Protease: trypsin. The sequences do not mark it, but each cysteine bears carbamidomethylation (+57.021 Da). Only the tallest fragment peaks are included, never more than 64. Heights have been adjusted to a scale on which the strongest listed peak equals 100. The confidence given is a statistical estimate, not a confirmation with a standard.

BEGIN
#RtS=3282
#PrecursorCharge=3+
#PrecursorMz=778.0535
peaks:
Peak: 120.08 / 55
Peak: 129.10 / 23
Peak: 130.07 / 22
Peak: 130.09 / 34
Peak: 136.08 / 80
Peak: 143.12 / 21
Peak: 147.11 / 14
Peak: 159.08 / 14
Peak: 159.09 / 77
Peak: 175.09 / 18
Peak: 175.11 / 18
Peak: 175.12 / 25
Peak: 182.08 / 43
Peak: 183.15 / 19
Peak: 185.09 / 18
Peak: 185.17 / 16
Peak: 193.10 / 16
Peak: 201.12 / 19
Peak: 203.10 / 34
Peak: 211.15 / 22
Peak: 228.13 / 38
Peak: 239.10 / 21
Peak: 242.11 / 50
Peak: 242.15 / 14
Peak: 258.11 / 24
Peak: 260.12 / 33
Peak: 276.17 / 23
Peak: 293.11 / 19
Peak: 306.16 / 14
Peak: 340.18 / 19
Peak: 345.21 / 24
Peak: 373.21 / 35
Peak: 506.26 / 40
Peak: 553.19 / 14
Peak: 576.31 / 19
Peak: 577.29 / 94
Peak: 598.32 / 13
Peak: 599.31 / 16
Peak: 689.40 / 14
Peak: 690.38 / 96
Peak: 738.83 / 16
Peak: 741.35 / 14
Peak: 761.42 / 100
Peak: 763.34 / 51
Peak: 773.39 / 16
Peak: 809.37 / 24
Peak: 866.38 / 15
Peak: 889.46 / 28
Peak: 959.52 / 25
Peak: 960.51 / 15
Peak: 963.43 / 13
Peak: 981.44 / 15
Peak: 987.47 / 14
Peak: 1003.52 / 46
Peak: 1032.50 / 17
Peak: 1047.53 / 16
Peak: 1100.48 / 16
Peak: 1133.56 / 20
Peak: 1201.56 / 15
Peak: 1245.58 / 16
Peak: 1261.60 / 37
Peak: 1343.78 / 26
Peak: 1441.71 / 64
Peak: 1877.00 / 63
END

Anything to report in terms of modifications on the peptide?
Yes, specifically deamidation on Q18.

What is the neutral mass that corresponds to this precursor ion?
Neutral mass = 3 × (m/z − 1.00728) = 2331.139 Da.

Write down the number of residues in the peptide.
Residue count: 20.

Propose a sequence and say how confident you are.
VQEQLSSLWEENQALATQ[+0.9840]TR (95%)

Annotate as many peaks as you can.
159.09 immonium W, 175.12 y1, 228.13 b2, 276.17 y2, 506.26 y4, 577.29 y5, 598.32 b5, 690.38 y6, 761.42 y7, 889.46 y8, 1003.52 y9, 1261.60 y11